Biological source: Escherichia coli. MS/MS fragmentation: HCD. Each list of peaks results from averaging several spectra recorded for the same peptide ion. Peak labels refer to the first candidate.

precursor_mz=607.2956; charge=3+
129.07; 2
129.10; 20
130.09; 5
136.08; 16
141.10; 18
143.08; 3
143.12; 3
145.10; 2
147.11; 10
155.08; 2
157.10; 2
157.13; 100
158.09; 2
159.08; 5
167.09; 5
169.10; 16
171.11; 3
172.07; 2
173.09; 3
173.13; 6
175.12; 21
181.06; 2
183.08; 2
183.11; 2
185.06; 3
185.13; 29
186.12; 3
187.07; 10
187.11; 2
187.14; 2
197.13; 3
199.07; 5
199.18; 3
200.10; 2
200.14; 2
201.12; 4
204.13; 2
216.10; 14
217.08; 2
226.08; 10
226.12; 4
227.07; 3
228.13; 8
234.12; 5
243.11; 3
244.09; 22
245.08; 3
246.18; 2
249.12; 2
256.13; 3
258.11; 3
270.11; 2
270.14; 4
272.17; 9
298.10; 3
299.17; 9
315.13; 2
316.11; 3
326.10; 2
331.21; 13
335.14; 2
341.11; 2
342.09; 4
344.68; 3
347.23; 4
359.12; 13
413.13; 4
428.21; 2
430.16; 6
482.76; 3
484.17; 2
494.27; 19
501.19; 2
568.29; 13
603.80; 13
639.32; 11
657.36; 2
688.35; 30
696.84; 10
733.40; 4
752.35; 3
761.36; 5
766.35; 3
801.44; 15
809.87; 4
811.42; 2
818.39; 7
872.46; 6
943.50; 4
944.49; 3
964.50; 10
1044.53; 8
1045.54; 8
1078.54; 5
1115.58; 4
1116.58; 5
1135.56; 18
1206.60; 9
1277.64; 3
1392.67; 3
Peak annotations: {"129.07": "internal AG", "129.10": "internal GV-CO", "136.08": "imm Y", "143.08": "internal AA", "157.10": "internal GV", "157.13": "a2+", "158.09": "y1-NH3+", "159.08": "internal DA-CO", "172.07": "internal GN", "175.12": "y1+", "185.13": "b2+", "187.07": "internal DA", "200.10": "internal AAG", "200.14": "internal IN-CO", "216.10": "internal NE-CO", "217.08": "internal ED-CO", "226.08": "internal NE-H2O", "227.07": "internal ED-H2O", "228.13": "internal IN", "243.11": "internal AGN", "244.09": "internal NE", "245.08": "internal ED", "258.11": "internal DAA", "298.10": "internal EDA-H2O", "299.17": "b3+", "315.13": "internal DAAG", "316.11": "internal EDA", "331.21": "y3+", "335.14": "internal GNY", "341.11": "internal NED-H2O", "344.68": "y5++", "359.12": "internal NED", "428.21": "b4+", "430.16": "internal NEDA", "482.76": "y7++", "494.27": "y4+", "568.29": "y9++", "603.80": "y10++", "639.32": "y11++", "688.35": "y5+", "696.84": "y12++", "752.35": "y13-H2O++", "761.36": "y13++", "801.44": "y6+", "809.87": "y14-NH3++", "818.39": "y14++", "964.50": "y7+", "1078.54": "y8+", "1135.56": "y9+", "1206.60": "y10+", "1277.64": "y11+", "1392.67": "y12+"}
Ranking: {"AINEDAAGNYIH[Carbamidomethyl]YGVR": "99%"}
Modified residues: carbamidomethylation on H12; Theoretical neutral mass: 1818.8649 Da; Share of listed intensity explained: 72%; Bond coverage: 13 of 15; Protein: Transketolase 1 (tktA, P27302); Location: 395-410